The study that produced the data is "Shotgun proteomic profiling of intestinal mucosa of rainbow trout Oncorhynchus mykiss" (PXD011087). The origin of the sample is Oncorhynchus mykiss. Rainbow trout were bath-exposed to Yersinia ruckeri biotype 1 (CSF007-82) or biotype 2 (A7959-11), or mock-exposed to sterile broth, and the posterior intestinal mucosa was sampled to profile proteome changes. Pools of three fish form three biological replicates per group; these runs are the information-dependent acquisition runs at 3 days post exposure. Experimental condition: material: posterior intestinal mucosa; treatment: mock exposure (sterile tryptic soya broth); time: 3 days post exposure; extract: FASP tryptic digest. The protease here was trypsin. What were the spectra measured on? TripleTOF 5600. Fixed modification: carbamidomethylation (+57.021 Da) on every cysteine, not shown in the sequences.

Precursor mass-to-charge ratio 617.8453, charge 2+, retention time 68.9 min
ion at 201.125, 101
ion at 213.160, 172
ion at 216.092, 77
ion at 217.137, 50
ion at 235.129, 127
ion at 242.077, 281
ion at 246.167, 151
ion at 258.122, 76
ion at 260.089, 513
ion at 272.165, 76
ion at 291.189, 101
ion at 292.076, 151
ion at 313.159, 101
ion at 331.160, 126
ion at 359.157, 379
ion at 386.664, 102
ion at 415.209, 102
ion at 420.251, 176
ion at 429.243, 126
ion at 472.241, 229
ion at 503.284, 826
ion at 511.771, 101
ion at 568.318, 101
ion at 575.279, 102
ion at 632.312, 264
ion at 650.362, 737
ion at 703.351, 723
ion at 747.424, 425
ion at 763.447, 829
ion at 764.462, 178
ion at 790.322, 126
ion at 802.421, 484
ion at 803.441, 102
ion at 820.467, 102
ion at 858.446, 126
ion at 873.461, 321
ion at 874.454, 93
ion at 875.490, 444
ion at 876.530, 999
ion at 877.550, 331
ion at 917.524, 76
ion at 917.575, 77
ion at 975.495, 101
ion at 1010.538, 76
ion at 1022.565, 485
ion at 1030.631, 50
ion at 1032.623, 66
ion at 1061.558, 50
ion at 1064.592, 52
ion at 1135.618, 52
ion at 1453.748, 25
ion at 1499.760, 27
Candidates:
* DSGVLIFGIGTR, near certain, 99%
Modified residues: none
Elemental formula: C55H91N15O17
Theoretical neutral mass: 1233.6717 Da
Precursor error: +3.5 ppm
Share of listed intensity explained: 38%
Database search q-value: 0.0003
Observed mass: 1233.676 Da
Labelled peaks:
int. VL 213.160
b3-H2O 242.077
b3 260.089
a4 331.160
b4 359.157
y4-NH3 429.243
b5 472.241
y6 650.362
y7 763.447
y8 876.530
y10 1032.623